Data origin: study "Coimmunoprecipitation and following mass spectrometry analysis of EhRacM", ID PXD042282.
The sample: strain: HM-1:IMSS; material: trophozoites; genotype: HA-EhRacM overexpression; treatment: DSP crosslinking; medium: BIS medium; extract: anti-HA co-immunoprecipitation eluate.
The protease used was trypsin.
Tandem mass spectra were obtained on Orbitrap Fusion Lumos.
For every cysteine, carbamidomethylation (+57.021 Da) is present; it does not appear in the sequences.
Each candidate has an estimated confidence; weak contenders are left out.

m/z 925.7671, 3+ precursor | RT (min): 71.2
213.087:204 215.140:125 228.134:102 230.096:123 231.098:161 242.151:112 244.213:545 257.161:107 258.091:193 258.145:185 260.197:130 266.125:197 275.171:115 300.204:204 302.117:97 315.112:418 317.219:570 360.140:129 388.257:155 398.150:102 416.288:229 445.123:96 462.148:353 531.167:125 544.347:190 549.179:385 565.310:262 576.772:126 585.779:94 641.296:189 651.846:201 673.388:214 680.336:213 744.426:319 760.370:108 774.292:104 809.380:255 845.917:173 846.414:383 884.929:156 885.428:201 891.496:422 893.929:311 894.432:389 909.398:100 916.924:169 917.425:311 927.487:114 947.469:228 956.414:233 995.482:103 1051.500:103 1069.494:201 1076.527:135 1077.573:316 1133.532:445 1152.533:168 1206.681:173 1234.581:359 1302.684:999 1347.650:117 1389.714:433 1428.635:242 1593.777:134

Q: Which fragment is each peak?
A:
mz,ion
275.171,y2 +QK
388.257,y3 +L
846.414,y7
947.469,y8 +T
1133.532,y10 +GE
1234.581,y11 +T
266.125,b2 +HQ
565.310,b5 +SIV
680.336,b6 +D
809.380,b7 +E
956.414,b8 +M(+15.99)
1069.494,b9 +L
585.779,b10²⁺ +T
1428.635,b12 +EE
257.161,y2-H2O
258.145,y2-NH3
1152.533,b10-H2O
576.772,b10-H2O²⁺
641.296,b11-H2O²⁺
360.140,int TEE

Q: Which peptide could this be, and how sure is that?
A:
  HQSIVDEM(+15.99)LTEEITGETDDDLLQK [99%]
Likely also present: CPGM(+15.99)SPQWFAEQVGIK/2 at m/z 925.93, with b2 258.091, y2 260.197, b3 315.112, y3 317.219, y4 416.288, b4 462.148, y5 544.347, b5 549.179, y6 673.388, y7 744.426, b7 774.292, y8 891.496, y9 1077.573, y11 1302.684, y12 1389.714, y14 1593.777